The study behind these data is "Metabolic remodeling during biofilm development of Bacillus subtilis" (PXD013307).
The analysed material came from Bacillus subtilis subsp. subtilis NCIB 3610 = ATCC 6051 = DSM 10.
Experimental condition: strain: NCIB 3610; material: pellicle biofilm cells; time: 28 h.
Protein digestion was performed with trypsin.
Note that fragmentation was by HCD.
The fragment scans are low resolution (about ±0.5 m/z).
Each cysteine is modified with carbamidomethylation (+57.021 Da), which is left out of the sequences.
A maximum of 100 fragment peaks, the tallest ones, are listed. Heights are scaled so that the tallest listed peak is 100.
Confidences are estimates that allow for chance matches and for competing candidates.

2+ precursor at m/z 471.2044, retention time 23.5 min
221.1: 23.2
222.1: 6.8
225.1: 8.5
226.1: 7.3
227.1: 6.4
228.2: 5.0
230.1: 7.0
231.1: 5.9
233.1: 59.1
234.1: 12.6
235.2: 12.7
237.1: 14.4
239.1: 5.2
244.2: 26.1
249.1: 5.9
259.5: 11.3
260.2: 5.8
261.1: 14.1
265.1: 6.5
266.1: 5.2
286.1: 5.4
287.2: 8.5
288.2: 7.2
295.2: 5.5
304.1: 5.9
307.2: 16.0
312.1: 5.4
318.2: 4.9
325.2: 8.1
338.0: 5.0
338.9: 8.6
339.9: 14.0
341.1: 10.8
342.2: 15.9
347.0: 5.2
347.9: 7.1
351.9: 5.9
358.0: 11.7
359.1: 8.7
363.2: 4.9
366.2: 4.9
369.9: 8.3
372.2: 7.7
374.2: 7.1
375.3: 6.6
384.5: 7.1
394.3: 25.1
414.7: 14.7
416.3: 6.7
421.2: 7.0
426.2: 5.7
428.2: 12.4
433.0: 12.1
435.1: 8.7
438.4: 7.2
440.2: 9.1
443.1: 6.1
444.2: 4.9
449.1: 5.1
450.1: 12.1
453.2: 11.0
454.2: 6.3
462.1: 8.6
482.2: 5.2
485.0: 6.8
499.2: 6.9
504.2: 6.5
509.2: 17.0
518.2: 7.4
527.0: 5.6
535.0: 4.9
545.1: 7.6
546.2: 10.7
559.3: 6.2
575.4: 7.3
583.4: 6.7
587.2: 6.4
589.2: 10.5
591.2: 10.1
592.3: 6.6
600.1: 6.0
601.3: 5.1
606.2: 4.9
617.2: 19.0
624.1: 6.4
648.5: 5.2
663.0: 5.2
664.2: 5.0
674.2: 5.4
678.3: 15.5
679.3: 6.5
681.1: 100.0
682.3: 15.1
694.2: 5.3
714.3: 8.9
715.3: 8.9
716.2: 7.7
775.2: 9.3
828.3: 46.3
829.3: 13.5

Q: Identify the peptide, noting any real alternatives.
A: LFGDDSCK, firm, 99%

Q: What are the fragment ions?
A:
| m/z | ion |
|---|---|
| 233.1 | a2 |
| 261.1 | b2 |
| 307.2 | y2 |
| 318.2 | b3 |
| 394.3 | y3 |
| 414.7 | y7(2+) |
| 462.1 | p-H2O(2+) |
| 509.2 | y4 |
| 606.2 | y5-H2O |
| 617.2 | b6-H2O |
| 624.1 | y5 |
| 681.1 | y6 |
| 682.3 | y6 13C |
| 828.3 | y7 |
| 829.3 | y7 13C |

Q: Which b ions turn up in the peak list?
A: b2 and b3.

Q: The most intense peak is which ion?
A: m/z 681.1 corresponds to y6, i.e. the last 6 residues (GDDSCK), charge 1+.